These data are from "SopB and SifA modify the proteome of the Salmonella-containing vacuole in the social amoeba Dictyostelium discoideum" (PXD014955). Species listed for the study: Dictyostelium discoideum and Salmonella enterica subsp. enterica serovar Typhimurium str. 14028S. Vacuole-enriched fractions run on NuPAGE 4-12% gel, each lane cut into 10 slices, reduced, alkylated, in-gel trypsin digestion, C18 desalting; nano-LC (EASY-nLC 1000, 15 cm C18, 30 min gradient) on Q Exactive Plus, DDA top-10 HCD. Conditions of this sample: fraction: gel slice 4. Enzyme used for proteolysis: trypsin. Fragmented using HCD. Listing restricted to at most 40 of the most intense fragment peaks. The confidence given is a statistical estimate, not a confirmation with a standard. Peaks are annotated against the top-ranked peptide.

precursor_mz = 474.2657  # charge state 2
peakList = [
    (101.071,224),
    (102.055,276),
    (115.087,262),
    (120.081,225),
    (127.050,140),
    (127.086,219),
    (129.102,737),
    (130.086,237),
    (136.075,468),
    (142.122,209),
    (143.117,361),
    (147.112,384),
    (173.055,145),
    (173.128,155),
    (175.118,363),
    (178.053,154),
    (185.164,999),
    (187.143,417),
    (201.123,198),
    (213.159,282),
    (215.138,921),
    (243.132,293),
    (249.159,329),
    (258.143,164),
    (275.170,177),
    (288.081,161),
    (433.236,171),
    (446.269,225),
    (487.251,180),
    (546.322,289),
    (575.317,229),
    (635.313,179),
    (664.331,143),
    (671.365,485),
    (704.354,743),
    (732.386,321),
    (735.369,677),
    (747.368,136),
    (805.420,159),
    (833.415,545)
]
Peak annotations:
y1	147.11
y2	275.17
y5	664.33
y6	735.37
b2	213.16
y1-H2O	129.10
y1-NH3	130.09
y2-NH3	258.14
y6-CH4SO	671.37
a2	185.16
immonium Q	101.07
immonium E	102.06
Leading candidate: VLAM[+15.9949]EIQK (0.98)
PTMs: oxidation on M4
Elemental formula: C41H74N10O13S
Calculated mass: 946.5158 Da
Error: +1.2 ppm
Explained intensity: 37%
Bond coverage: 4 of 7
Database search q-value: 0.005
Source protein: TSET complex member tstB (tstB, Q54TB8)
Location: 697-704
Order not shown by the fragments: V1-L2, M4-I6